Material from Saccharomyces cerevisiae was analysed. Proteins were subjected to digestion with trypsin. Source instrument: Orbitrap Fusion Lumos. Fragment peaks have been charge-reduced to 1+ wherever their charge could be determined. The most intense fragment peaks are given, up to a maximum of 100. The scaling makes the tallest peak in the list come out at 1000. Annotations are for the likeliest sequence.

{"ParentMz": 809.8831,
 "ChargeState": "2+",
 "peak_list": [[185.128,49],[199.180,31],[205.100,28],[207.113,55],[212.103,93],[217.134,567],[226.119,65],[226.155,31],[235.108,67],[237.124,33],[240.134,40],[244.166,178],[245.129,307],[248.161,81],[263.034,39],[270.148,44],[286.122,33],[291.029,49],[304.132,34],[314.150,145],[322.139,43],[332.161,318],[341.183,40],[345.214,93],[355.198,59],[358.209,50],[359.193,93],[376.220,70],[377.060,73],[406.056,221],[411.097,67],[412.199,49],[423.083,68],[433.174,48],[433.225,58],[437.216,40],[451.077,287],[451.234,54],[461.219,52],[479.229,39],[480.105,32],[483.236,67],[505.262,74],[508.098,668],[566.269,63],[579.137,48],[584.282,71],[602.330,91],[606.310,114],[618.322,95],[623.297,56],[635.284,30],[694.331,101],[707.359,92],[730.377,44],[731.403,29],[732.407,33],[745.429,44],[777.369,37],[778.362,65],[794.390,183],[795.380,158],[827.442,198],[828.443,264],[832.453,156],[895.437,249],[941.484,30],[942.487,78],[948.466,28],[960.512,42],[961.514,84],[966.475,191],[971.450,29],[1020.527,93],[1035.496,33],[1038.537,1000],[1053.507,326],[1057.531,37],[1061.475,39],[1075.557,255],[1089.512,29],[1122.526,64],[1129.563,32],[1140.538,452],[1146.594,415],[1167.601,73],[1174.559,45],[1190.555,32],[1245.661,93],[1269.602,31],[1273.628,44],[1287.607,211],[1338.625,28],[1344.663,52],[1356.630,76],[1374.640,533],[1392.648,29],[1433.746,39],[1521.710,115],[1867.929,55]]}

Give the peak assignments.
248.16 (y2), 376.22 (y3), 505.26 (y4), 606.31 (y5), 707.36 (y6), 794.39 (y7), 895.44 (y8), 966.48 (y9), 1053.51 (y10), 1140.54 (y11), 1287.61 (y12), 1374.64 (y13), 1521.71 (y14), 245.13 (b2), 332.16 (b3), 479.23 (b4), 358.21 (y3-H2O), 359.19 (y3-NH3), 777.37 (y7-NH3), 948.47 (y9-H2O), 1035.50 (y10-H2O), 1122.53 (y11-H2O), 1269.60 (y12-H2O), 1356.63 (y13-H2O), 314.15 (b3-H2O), 461.22 (b4-H2O), 635.28 (b6-H2O), 217.13 (a2), 451.23 (a4), 304.13 (int SFS-H2O), 322.14 (int SFS)

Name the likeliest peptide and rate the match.
PFSFSSATSTTEQTK 99%

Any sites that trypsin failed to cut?
The peptide contains none.

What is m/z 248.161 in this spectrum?
Ion: y2. m/z: 248.161. Corresponds to the last 2 residues (TK), charge 1+.

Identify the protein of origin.
Nucleoporin NUP2 (NUP2, P32499), residues 246 to 260.

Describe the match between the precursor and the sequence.
From the calculated m/z, 809.8834, an error of -0.4 ppm follows.